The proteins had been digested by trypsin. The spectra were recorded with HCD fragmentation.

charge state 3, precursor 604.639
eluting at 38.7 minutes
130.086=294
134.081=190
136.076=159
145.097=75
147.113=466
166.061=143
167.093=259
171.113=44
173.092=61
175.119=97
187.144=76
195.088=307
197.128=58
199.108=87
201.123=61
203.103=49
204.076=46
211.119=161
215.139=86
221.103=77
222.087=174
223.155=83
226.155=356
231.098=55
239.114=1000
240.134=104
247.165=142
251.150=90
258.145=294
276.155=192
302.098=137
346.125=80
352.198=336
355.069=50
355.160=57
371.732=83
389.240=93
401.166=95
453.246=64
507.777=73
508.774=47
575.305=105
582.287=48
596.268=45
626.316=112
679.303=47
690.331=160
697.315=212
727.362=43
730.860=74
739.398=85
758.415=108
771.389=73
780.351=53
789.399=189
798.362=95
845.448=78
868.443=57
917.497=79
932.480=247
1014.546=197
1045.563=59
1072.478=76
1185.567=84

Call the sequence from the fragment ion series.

Precursor (3+) at m/z 604.639: neutral mass 1810.895 Da.

Take water plus a proton (19.018) as the start and read the y series from the C-terminus:
y1 147.113: +128.095 = K
y2 276.155: +129.042 = E
y3 389.240: +113.085 = L/I
y? 575.305: +186.065 = a gap, perhaps W, or A + D, or E + G
y? 690.331: +115.026 = perhaps D
y? 789.399: +99.068 = V
y? 917.497: +128.098 = K
y? 1014.546: +97.049 = P
Interval from the last y ion to the full peptide (MH+): 797.36 = an unresolved gap

The b-ion series, read from the N-terminus, with a start of 1.007 (one proton):
b2 239.114: +238.107 = a gap, perhaps H + T
b3 352.198: +113.084 = L/I
b4 453.246: +101.048 = T
b5 582.287: +129.041 = E
b6 697.315: +115.028 = D
b7 798.362: +101.047 = T

Reading, N- to C-terminus: [gap 238.107]LTEDTPKV[gap 115.026][gap 186.065]LEK (unresolved stretches are given as masses). Any L could be I.

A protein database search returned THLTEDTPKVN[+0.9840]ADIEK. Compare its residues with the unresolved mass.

238.107 Da is TH, whose residues add up to 238.107.
115.026 Da is N[+0.9840], whose residues add up to 115.027.
186.065 Da is AD, whose residues add up to 186.064.
Peptide mass: 1810.895 Da (calculated).

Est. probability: 99%
Peak annotations: 239.114 -> b(2), 147.113 -> y(1), 226.155 -> internal PK, 352.198 -> b(3), 130.086 -> y(1)-NH3, 258.145 -> y(2)-H2O, 697.315 -> b(6), 1014.546 -> y(9), 276.155 -> y(2), 789.399 -> y(7), 211.119 -> a(2), 690.331 -> y(6), 302.098 -> internal N[+0.9840]AD, 626.316 -> internal PKVN[+0.9840]AD, 575.305 -> y(5), 798.362 -> b(7), 401.166 -> internal VN[+0.9840]AD, 389.240 -> y(3), 251.150 -> internal HL, 199.108 -> internal TP, 215.139 -> internal LT, 223.155 -> internal HL-CO, 346.125 -> internal TED, 917.497 -> y(8), 221.103 -> b(2)-H2O, 187.144 -> internal LT-CO, 730.860 -> y(13)²⁺, 507.777 -> y(9)²⁺, 771.389 -> y(7)-H2O, 453.246 -> b(4), 197.128 -> internal LT-H2O, 231.098 -> internal TE, 780.351 -> b(7)-H2O, 203.103 -> internal TE-CO, 582.287 -> b(5), 679.303 -> b(6)-H2O, 171.113 -> internal TP-CO